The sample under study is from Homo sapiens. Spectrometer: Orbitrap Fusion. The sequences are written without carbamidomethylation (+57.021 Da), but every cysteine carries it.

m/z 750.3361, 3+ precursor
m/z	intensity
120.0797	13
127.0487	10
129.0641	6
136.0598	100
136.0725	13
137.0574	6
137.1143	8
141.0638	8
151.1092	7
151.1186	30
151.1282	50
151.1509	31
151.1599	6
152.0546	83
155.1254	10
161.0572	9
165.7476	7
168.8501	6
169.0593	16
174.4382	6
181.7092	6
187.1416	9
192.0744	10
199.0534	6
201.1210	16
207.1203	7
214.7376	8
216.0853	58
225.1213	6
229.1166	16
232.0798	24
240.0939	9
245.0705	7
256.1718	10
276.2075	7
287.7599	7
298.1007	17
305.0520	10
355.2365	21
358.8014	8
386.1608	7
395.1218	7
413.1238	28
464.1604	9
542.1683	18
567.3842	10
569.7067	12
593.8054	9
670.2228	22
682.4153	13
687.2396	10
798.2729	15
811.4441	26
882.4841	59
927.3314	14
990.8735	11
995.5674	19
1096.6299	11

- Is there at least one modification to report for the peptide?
  Yep: acetylation on the N-terminus, phosphorylation on S1 and a heavy SILAC label on K19.

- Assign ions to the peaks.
  * 120.08 = y2-NH3²⁺
* 137.11 = y1-H2O
* 155.13 = y1
* 169.06 = b2-H3PO4
* 256.17 = y2
* 298.10 = b3-H3PO4
* 355.24 = y3
* 386.16 = internal EQQ
* 413.12 = b4-H3PO4
* 542.17 = b5-H3PO4
* 567.38 = y5
* 670.22 = b6-H3PO4
* 682.42 = y6
* 798.27 = b7-H3PO4
* 811.44 = y7
* 882.48 = y8
* 927.33 = b8-H3PO4
* 995.57 = y9
* 1096.63 = y10

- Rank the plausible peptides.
  [Acetyl]-S[Phospho]GEDEQQEQTIAEDLVVTK[Label:13C(6)15N(2)] - 99%

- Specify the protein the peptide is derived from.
  Proliferation-associated protein 2G4 (PA2G4, Q9UQ80), residues 2 to 20.

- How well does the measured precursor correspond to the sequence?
  Theoretical m/z = 750.3365, thus error = -0.5 ppm.

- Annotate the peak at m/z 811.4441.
  The signal at m/z 811.4441 corresponds to y7, namely the last 7 residues (EDLVVTK), charge 1+.